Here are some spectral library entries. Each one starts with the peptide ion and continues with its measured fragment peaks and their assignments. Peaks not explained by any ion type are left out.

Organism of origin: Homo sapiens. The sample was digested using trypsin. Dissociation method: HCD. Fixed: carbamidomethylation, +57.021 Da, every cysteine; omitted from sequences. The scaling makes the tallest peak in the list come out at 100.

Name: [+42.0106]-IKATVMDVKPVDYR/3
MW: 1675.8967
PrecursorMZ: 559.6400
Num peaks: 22
136.08 14 imm(Y)
173.09 3 AT internal
173.13 5 TV-CO internal
175.12 12 y1
201.12 5 TV internal
247.07 2 MD internal
284.20 15 b2
312.16 6 PVD internal
321.16 3 y2-NH3
338.18 100 y2
346.14 6 VMD internal
355.23 8 b3
440.25 5 DVKP internal
505.78 5 b9-H2O 2+
506.28 7 b9-NH3 2+
649.33 46 y5
697.36 3 y12 2+
777.43 12 y6
876.50 7 y7
991.52 6 y8
1010.57 16 b9-H2O
1122.55 3 y9
ID confidence: near certain